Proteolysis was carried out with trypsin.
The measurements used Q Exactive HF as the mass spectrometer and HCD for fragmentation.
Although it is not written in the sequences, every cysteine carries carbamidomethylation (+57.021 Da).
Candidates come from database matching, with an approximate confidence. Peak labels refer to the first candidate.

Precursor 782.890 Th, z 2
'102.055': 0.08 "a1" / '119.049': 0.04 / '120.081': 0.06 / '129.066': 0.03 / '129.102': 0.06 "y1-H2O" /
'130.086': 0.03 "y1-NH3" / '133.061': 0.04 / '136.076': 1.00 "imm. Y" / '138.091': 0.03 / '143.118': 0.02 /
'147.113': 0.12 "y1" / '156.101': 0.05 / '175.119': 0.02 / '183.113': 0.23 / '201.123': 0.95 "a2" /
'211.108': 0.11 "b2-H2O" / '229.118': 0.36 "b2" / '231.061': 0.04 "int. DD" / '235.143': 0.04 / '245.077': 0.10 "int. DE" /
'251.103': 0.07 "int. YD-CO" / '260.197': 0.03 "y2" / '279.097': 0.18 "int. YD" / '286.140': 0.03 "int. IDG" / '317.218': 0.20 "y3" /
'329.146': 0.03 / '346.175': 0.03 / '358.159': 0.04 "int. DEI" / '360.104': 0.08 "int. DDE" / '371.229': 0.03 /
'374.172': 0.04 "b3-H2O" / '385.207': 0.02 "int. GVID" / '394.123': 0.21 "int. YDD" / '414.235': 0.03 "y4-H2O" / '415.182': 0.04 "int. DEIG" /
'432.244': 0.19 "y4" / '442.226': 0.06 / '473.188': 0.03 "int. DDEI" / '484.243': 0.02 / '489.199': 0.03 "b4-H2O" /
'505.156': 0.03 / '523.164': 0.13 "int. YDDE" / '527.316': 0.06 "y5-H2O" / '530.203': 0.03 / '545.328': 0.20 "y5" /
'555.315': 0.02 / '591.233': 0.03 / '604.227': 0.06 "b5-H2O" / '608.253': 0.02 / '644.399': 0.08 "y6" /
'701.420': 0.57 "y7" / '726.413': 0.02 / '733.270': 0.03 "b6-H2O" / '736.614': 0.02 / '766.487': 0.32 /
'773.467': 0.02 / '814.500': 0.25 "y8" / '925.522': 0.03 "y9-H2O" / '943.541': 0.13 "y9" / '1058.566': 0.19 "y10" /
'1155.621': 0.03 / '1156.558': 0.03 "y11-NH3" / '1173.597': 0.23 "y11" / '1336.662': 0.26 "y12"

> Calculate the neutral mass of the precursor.
Take the m/z, subtract 1.00728, multiply what remains by 2, and you get 1563.765 Da.

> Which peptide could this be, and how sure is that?
EVYDDEIGVIDGIK
How sure: high

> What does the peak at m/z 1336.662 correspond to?
Peak m/z 1336.662 -> y12: the last 12 residues (YDDEIGVIDGIK), charge 1+.

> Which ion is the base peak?
That peak, m/z 136.076, is imm. Y: the immonium ion of tyrosine.